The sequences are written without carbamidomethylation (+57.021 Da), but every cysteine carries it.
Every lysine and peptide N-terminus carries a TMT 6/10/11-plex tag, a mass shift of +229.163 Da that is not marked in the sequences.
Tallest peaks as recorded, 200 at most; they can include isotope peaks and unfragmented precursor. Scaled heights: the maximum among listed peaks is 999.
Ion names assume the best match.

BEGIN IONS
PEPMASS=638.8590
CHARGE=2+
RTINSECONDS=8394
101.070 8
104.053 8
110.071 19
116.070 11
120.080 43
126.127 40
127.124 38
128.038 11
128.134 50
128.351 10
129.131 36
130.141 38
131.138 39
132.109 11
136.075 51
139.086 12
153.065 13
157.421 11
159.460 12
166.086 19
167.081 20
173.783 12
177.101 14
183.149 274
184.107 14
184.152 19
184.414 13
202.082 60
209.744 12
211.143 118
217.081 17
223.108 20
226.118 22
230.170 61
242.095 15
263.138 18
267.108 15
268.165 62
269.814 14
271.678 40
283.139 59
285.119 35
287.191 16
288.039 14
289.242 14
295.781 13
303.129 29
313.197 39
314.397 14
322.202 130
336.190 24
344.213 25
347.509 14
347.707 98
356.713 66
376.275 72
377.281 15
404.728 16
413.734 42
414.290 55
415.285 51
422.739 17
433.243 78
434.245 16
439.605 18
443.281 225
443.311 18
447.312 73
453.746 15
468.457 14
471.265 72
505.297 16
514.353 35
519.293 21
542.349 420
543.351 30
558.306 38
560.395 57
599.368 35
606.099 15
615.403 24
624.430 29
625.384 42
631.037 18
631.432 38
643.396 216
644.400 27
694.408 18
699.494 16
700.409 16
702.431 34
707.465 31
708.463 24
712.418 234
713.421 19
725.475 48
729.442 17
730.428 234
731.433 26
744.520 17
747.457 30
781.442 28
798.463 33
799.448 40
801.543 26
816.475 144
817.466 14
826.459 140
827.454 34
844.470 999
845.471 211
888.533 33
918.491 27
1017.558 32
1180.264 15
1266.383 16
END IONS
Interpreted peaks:
  166.086 y1 +F
  223.108 y2 +G
  336.190 y3 +L
  433.243 y4 +P
  287.191 b1 +G
  344.213 b2 +G
  443.281 b3 +V
  542.349 b4 +V
  643.396 b5 +T
  730.428 b6 +S
  844.470 b7 +N
  625.384 b5-H2O
  712.418 b6-H2O
  826.459 b7-H2O
  415.285 a3
  514.353 a4
  615.403 a5
  702.431 a6
  816.475 a7
  183.149 PL-CO internal
  202.082 SN internal
  211.143 PL internal
  268.165 PLG internal
  285.119 TSN-H2O internal
  303.129 TSN internal
  120.080 imm. F
  230.170 cleaved tag
  126.127 tag reporter
  127.124 tag reporter
  128.134 tag reporter
  129.131 tag reporter
  130.141 tag reporter
  131.138 tag reporter
  184.152 PL-CO internal 13C
  434.245 y4 13C
  543.351 b4 13C
  644.400 b5 13C
  713.421 b6-H2O 13C
  731.433 b6 13C
  845.471 b7 13C
Putative IDs:
#1 GGVVTSNPLGF, 0.99
PTMs: only the fixed ones | Elemental formula: C55[13C]4H94N13[15N]O17 | Precursor mass error: +0.7 ppm | Bond coverage: 10 of 10 | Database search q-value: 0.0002 | Species: Felis catus
Looks chimeric with: LAPITYPQGLALAK (3+), giving y1 376.275, b2 414.290, y2 447.312, y3 560.395, b4 624.430, y4 631.432, b5 725.475, y5 744.520, y6 801.543, b6 888.533

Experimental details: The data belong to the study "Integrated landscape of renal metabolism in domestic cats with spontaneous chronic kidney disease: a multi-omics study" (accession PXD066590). The sample was prepared from Felis catus. Experimental condition: material: kidney cortex. enzyme=trypsin. The instrument was Orbitrap Fusion Lumos.